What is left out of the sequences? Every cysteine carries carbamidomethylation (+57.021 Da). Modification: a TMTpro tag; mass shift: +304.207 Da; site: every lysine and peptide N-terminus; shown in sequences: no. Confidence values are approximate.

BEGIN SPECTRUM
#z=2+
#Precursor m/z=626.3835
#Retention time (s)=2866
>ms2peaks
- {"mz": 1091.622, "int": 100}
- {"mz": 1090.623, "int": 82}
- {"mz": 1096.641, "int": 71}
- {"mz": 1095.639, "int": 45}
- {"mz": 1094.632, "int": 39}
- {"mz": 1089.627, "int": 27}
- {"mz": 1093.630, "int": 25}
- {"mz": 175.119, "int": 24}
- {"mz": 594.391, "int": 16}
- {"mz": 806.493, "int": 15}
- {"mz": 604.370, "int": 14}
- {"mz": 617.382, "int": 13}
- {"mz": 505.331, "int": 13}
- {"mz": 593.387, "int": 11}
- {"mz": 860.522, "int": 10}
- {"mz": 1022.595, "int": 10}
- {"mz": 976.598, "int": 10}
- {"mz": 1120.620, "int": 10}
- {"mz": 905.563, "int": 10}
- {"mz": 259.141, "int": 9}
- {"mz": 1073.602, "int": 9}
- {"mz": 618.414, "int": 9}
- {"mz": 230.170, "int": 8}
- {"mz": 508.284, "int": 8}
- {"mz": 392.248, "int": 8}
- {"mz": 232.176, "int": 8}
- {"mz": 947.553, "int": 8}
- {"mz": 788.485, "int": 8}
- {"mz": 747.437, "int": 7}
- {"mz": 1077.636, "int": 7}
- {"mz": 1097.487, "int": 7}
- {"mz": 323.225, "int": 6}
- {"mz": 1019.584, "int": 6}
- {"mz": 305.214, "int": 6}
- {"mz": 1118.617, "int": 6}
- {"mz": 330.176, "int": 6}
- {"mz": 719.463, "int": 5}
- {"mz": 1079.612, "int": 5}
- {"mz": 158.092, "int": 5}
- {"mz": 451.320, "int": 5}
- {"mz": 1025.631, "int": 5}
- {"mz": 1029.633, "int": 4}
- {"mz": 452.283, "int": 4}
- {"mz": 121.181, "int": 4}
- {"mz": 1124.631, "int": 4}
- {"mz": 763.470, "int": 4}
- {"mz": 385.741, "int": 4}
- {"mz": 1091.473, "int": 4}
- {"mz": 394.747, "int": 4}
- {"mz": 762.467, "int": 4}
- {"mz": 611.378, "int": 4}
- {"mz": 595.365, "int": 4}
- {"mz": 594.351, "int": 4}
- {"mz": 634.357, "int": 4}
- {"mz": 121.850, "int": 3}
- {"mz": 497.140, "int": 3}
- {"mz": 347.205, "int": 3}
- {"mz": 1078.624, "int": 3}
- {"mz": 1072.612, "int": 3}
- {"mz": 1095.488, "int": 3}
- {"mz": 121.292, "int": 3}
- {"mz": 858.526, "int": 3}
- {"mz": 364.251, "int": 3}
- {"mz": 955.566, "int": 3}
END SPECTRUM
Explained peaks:
y1+ +R: 175.119
y3+ +AT: 347.205
y6+ +TSV: 634.357
y7+ +L: 747.437
y8+ +L: 860.522
b1+ +S: 392.248
b2+ +L: 505.331
b3+ +L: 618.414
b4+ +T: 719.463
b5+ +S: 806.493
b6+ +V: 905.563
b7+ +A: 976.598
y1-NH3+: 158.092
y2-NH3+: 259.141
y3-NH3+: 330.176
b5-H2O+: 788.485
a1+: 364.251
precursor-H2O++: 617.382
whole tag: 305.214
Interpretation: SLLTSVATR (prob. 0.99)
Modified residues: only the fixed ones
Formula: C48[13C]7H99N13[15N]2O17
Theoretical neutral mass: 1250.7519 Da
Matched intensity: 21%
Cleavages seen: 8 of 8
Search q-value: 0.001
Taxon: Mus musculus
Precursor neutral mass: 1250.752 Da
Order taken from the database: none

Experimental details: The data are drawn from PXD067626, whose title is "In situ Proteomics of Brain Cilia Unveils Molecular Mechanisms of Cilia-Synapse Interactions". Origin (species): Mus musculus. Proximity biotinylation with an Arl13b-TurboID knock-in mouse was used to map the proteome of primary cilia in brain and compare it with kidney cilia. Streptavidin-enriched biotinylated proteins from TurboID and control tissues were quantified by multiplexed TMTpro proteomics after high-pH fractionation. Recorded for this sample: extract: streptavidin-enriched biotinylated proteins; fraction: fraction 11. Peptides were generated by digestion with trypsin. Note that fragmentation was by HCD.